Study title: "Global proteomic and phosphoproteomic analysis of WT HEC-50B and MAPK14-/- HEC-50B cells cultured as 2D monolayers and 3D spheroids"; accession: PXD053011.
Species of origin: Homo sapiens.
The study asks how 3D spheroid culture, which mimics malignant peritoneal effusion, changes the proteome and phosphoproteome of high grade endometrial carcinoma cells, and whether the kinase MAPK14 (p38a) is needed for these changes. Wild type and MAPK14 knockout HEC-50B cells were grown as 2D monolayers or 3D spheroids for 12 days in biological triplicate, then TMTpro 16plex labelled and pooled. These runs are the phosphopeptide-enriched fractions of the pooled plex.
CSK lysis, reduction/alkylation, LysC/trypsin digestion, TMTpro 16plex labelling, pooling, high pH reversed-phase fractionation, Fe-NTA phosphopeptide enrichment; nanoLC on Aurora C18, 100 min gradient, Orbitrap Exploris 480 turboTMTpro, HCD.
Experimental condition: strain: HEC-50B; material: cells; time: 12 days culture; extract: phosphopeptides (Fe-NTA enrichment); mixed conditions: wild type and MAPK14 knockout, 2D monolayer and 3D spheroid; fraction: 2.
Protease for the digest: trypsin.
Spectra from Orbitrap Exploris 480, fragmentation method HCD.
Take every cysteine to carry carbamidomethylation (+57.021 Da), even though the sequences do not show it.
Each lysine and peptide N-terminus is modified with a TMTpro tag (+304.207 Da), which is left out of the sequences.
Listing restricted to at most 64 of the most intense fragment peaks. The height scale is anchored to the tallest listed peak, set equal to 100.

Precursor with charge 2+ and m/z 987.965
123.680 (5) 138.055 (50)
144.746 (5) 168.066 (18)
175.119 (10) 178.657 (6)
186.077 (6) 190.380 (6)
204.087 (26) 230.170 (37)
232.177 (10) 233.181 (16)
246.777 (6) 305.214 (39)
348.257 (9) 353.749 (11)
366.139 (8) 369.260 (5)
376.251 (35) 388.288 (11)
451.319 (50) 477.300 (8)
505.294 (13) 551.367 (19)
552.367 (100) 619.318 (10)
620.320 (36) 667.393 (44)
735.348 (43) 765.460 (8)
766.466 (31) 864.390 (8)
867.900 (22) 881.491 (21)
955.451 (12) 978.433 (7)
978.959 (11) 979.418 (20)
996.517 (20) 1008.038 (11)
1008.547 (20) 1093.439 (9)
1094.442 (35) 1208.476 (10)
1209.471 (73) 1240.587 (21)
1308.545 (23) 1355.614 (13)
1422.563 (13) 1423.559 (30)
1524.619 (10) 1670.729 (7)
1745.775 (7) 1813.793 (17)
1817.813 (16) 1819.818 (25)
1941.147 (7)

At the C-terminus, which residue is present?
It is lysine (K).

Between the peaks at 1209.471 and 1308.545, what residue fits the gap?
The two peaks differ by 99.074; this matches valine (V), residue mass 99.068.

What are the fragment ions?
451.319 y1, 552.367 y2, 667.393 y3, 766.466 y4, 881.491 y5, 996.517 y6, 1240.587 y8, 1355.614 y9, 376.251 b1, 505.294 b2, 620.320 b3, 735.348 b4, 864.390 b5, 979.418 b6, 1094.442 b7, 1209.471 b8, 1308.545 b9, 1423.559 b10, 1524.619 b11, 348.257 a1, 477.300 a2, 978.959 p-H2O++, 305.214 whole tag

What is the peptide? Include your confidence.
* AEDDEDDDVDTK, 0.99

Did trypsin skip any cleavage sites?
No, none.

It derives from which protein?
Prothymosin alpha (PTMA, P06454), residues 92 to 103.

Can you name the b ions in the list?
b1, b2, b3, b4, b5, b6, b7, b8, b9, b10 and b11.